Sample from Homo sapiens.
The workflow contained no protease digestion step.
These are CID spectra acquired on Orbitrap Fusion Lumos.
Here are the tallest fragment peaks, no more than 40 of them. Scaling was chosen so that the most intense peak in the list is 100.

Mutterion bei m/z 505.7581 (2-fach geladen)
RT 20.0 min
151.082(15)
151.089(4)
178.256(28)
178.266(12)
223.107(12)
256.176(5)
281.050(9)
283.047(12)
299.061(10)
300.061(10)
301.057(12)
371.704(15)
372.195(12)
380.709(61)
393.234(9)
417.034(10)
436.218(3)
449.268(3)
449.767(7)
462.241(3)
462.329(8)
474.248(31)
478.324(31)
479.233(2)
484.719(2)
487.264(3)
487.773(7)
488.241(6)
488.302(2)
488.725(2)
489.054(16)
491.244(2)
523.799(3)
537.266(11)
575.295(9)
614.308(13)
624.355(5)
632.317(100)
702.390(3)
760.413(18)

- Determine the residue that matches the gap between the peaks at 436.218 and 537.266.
  The gap is 101.048, which matches threonine (T), residue mass 101.048.

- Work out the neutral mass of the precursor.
  Result 1009.502 Da; calc: (m/z − 1.00728) × 2.

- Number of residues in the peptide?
  The peptide has 9 residues.

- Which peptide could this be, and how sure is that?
  SYKGTPAMR - secure

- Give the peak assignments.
  632.317	y6
380.709	y7++
474.248	y4
760.413	y7
371.704	y7-H2O++
614.308	y6-H2O
223.107	a2
372.195	y7-NH3++
537.266	b5
575.295	y5
462.241	y8++
436.218	b4

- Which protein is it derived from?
  SWI/SNF-related matrix-associated actin-dependent regulator of chromatin subfamily A member 2 (SMARCA2, P51531), residues 803 to 811.